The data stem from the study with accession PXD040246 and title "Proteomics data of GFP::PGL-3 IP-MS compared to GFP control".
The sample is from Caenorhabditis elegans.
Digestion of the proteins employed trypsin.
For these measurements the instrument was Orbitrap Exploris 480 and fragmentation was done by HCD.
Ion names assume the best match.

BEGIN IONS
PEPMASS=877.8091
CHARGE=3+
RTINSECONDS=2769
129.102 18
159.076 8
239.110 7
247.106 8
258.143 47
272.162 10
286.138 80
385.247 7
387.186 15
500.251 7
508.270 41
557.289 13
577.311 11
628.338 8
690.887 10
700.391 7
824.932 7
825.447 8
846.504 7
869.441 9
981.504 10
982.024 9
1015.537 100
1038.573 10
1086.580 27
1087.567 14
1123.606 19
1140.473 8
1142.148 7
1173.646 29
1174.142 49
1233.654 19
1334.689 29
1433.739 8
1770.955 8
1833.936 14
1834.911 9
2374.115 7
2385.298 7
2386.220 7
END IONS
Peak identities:
  577.311 y5
  1015.537 y9
  508.270 y9^2
  1086.580 y10 +A
  1233.654 y11 +F
  1334.689 y12 +T
  1433.739 y13 +V
  1833.936 y17
  981.504 y18^2 +K
  1173.646 y22^2
  286.138 b2 +VE[Carbamidomethyl]
  387.186 b3 +T
  557.289 b5 +GI
  2386.220 b22
  129.102 y1-H2O
  690.887 b13-H2O^2
  258.143 a2
  159.076 internal TG
  272.162 internal TGI
  500.251 internal PGM[Oxidation]VV
  1174.142 y22^2 isotope
Assignment: VE[Carbamidomethyl]TGIIKPGM[Oxidation]VVTFAPQNVTTEVK
Probability correct: 30%
Competing matches: [Carbamidomethyl]-VETGIIKPGM[Oxidation]VVTFAPQNVTTEVK [25%]; [Carbamidomethyl]-VETGIIKP[Oxidation]GMVVTFAPQNVTTEVK [20%]; other [25%]
These differ only in where the modification sits.